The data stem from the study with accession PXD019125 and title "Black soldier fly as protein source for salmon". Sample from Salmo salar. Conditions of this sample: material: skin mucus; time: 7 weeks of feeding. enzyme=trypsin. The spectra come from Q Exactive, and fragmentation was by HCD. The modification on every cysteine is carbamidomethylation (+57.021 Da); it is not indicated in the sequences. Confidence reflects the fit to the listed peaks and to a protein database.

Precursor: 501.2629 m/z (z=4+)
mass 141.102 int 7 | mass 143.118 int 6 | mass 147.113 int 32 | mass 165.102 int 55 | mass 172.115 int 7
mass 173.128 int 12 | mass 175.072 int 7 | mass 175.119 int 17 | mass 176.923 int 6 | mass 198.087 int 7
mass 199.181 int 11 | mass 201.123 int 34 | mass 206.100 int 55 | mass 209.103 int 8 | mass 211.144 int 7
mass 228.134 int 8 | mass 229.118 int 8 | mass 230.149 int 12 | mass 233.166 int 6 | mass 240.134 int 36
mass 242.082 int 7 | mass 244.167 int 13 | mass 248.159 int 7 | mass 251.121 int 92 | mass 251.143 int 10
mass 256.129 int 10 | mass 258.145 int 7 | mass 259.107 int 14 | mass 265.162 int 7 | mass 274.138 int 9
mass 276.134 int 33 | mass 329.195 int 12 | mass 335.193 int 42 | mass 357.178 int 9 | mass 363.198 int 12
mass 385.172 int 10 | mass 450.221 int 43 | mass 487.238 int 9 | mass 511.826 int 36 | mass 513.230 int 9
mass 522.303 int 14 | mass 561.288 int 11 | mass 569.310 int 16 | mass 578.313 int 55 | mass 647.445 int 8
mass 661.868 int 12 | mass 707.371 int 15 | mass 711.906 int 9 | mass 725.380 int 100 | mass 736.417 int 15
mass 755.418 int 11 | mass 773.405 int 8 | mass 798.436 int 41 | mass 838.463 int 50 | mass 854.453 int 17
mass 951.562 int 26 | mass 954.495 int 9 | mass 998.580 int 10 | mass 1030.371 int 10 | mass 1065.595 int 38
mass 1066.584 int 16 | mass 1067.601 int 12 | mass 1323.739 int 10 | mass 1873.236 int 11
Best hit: MFQSSVEKNLLFKDSTK
Chance of being right: 0.99
Theoretical neutral mass: 2001.0241 Da
Mass error: -0.8 ppm
Backbone bonds with an ion: 11 of 16
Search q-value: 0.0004
Neutral mass: 2001.022 Da
Ions assigned:
147.113	y1
175.072	int(SS)
201.123	int(VE-28)
228.134	int(NL)
229.118	int(VE)
230.149	y2-18
240.134	int(EK-18)
248.159	y2
251.121	a2
256.129	int(SSV-18)
258.145	int(EK)
274.138	int(SSV)
276.134	int(FQ)
335.193	y3
363.198	y6^2
450.221	y4
561.288	y5-17
578.313	y5
661.868	y11^2
707.371	y6-18
725.380	y6
798.436	y14^2
838.463	y7
951.562	y8
1065.595	y9